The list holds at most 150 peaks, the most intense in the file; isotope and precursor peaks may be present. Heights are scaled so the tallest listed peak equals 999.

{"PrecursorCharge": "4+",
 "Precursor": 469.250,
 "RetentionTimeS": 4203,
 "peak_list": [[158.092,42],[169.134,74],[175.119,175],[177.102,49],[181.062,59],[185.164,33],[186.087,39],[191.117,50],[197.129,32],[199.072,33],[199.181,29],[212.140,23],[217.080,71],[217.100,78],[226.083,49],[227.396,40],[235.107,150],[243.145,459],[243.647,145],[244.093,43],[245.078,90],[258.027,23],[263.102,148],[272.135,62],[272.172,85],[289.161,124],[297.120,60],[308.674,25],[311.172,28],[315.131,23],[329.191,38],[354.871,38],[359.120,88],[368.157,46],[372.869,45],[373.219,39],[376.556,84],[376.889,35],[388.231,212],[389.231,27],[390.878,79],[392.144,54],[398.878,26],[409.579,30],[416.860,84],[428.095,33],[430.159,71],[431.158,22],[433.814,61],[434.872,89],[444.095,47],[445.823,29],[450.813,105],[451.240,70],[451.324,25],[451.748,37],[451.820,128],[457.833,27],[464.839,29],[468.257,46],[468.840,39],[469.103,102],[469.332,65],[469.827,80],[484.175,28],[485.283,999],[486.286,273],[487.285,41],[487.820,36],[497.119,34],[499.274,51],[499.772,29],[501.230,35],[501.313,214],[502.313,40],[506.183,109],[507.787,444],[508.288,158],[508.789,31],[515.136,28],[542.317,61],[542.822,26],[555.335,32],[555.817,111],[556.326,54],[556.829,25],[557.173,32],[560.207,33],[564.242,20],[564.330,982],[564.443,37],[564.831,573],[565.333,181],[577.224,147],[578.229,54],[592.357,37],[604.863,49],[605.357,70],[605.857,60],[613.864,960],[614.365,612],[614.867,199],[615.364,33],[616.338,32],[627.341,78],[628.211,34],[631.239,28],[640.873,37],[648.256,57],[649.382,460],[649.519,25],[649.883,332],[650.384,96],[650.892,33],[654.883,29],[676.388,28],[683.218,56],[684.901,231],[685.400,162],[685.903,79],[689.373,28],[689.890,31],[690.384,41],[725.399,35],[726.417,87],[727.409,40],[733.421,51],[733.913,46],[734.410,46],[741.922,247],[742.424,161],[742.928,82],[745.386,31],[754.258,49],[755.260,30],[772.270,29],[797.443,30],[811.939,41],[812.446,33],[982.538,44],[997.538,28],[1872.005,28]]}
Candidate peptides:
1) FDENAAVIIREDKTPR: near certain
Share of listed intensity explained: 61%
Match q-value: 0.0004
From protein: Large ribosomal subunit protein uL14 (rplN, Q04MM6)
Residues: 79-94
Taxon: Streptococcus pneumoniae
Order not fixed by the main ion series: F1-D2
Peak labels: 158.092: y1-NH3 | 175.119: y1 | 186.087: int. NA | 217.080: int. DE-CO | 226.083: int. EN-H2O | 235.107: a2 | 244.093: int. EN | 245.078: int. DE | 263.102: b2 | 272.172: y2 | 297.120: int. ENA-H2O | 308.674: y5^2 | 315.131: int. ENA | 359.120: int. DEN | 373.219: y3 | 376.556: y9^3 | 376.889: y9^3 isotope | 392.144: b3 | 409.579: y10^3 | 430.159: int. DENA | 431.158: int. DENA isotope | 451.240: y7^2 | 499.274: y8-NH3^2 | 499.772: y8-NH3^2 isotope | 501.313: y4 | 502.313: y4 isotope | 506.183: b4 | 507.787: y8^2 | 508.288: y8^2 isotope | 508.789: y8^2 2nd isotope | 555.817: y9-NH3^2 | 564.330: y9^2 | 564.831: y9^2 isotope | 565.333: y9^2 2nd isotope | 577.224: b5 | 578.229: b5 isotope | 604.863: y10-H2O^2 | 605.357: y10-NH3^2 | 605.857: y10-NH3^2 isotope | 613.864: y10^2 | 614.365: y10^2 isotope | 614.867: y10^2 2nd isotope | 615.364: y10^2 3rd isotope | 616.338: y5 | 631.239: b6-NH3 | 640.873: y11-NH3^2 | 648.256: b6 | 649.382: y11^2 | 649.883: y11^2 isotope | 650.384: y11^2 2nd isotope | 650.892: y11^2 3rd isotope | 676.388: y12-NH3^2 | 684.901: y12^2 | 685.400: y12^2 isotope | 685.903: y12^2 2nd isotope | 741.922: y13^2 | 742.424: y13^2 isotope | 742.928: y13^2 2nd isotope | 745.386: y6 | 797.443: y14-H2O^2 | 997.538: y8-NH3

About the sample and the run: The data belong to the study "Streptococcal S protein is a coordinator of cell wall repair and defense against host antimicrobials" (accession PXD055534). Species of origin: Streptococcus pneumoniae D39. The study examines how the conserved streptococcal S protein (Ess) coordinates cell wall repair and modification in Streptococcus pneumoniae. Proteins interacting with the S protein were identified by GFP-Trap pull-down of a GFP-Ess fusion strain compared with a strain expressing GFP alone as a negative control, followed by LC-MS/MS. Digest: trypsin. Mass spectrometer used: Orbitrap Exploris 480.